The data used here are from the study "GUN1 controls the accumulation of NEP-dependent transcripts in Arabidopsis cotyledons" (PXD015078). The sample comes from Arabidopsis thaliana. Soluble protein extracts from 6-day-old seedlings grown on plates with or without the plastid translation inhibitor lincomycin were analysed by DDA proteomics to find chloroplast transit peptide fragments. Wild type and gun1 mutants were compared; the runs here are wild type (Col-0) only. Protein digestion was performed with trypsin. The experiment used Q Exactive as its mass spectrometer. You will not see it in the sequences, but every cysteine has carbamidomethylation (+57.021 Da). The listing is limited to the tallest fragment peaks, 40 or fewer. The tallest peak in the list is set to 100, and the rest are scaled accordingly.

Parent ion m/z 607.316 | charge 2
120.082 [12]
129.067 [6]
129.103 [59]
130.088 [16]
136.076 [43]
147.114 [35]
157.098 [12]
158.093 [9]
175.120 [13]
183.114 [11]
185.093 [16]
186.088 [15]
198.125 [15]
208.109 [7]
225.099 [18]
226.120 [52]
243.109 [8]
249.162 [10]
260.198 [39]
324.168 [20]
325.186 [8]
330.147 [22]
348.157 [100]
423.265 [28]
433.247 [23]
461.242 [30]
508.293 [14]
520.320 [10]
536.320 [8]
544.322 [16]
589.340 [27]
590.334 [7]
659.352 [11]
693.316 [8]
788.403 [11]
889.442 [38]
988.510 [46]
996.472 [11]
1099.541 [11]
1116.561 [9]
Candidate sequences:
  PQVTEDQIQR - 0.99
Modified residues: none
Elemental formula: C50H84N16O19
Matched intensity: 29%
Bond coverage: 7 of 9
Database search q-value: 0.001
Specificity: one end was not made by the enzyme
Assignments:
m/z 175.120: y1
m/z 544.322: y4
m/z 659.352: y5
m/z 788.403: y6
m/z 889.442: y7
m/z 988.510: y8
m/z 1116.561: y9
m/z 226.120: b2
m/z 325.186: b3
m/z 158.093: y1-NH3
m/z 1099.541: y9-NH3
m/z 208.109: b2-H2O
m/z 198.125: a2